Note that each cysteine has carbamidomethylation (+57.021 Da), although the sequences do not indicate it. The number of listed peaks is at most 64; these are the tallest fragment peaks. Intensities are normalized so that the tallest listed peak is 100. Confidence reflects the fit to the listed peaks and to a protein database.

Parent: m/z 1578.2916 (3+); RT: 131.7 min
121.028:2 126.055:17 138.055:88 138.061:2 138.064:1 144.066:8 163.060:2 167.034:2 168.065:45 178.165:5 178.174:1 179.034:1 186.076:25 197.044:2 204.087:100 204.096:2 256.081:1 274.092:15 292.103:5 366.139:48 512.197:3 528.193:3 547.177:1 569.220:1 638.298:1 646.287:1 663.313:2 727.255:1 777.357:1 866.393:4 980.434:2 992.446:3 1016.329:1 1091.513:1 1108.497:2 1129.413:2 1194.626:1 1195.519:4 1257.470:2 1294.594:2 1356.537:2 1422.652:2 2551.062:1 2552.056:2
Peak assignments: none made
Best hit: no reliable match

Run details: Proteins reduced (DTT), alkylated (iodoacetamide), trypsin digested twice, desalted on C18/HLB; intact glycopeptides enriched by Oasis MAX and/or ZIC-HILIC in different orders; some treated with exoglycosidases; LC-MS/MS on Orbitrap Fusion Lumos with stepped collision energy. Protease for the digest: trypsin. The spectra come from Orbitrap Fusion Lumos, and fragmentation was by HCD.